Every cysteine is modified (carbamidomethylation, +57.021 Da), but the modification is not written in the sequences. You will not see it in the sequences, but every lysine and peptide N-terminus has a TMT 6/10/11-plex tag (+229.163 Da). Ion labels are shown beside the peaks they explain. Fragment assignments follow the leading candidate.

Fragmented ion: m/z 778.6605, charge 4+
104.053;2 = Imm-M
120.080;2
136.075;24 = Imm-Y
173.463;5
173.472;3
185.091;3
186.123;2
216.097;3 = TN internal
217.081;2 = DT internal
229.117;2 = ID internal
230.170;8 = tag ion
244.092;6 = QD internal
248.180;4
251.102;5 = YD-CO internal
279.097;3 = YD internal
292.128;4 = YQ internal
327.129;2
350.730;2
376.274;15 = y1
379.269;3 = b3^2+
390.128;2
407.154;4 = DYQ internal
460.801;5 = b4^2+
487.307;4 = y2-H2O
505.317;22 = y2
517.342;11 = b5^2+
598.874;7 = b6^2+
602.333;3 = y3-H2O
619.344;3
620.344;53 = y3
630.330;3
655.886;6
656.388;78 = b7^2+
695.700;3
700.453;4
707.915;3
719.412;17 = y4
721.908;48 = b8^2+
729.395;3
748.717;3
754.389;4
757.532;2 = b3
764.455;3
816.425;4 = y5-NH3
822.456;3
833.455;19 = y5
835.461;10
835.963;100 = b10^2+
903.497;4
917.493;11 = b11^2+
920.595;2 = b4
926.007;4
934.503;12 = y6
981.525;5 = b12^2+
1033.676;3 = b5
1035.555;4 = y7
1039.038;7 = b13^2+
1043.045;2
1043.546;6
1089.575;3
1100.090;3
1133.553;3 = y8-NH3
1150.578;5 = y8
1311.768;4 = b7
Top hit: KVAYLYDMIDYQDTTNVDEK
Reliability: 0.99
Runners-up: none
Modified residues: only the fixed ones
Matched intensity: 85%
Protein match: Putative mitochondrial peroxiredoxin prx1 protein (CTHT_0047710, G0SAT5)
Location: 110-129
Species: Chaetomium thermophilum
Stretches of unproven order: K1-A3, I9-D10

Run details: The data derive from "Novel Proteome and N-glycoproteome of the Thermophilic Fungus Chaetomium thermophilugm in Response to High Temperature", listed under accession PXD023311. Biological source: Thermochaetoides thermophila. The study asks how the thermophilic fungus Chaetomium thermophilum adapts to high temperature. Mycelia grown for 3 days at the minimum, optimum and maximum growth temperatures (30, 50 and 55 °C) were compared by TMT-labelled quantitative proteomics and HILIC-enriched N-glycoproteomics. Recorded for this sample: strain: CGMCC 3.17990; material: mycelium; medium: CCM medium; time: 3 days growth; temperature: 30, 50 and 55 °C mixed in one TMT set; fraction: 6. The enzyme used for digestion was trypsin. MS instrument: Q Exactive Plus | fragmentation: HCD.